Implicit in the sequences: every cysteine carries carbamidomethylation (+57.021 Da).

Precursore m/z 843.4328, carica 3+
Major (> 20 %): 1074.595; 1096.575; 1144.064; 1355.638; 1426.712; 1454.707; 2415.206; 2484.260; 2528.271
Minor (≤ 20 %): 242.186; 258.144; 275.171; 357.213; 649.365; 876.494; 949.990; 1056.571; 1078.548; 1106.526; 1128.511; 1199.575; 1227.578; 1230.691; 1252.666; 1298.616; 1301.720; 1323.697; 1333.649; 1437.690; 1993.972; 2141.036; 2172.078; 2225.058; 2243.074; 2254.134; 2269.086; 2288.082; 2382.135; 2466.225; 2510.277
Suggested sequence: none found
Precursor neutral mass: 2527.277 Da

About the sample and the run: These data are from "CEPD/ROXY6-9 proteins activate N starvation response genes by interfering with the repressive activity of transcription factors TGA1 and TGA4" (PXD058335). The biological source of the sample is Arabidopsis thaliana. The sample: strain: Col-0; material: root; treatment: biotin 150 µM, 1 h; extract: streptavidin pull-down of biotinylated proteins. Enzymatic digestion was performed using trypsin. Which instrument? Q Exactive HF. Multiply charged fragments may be listed at their singly charged m/z, since the data were charge-deconvoluted.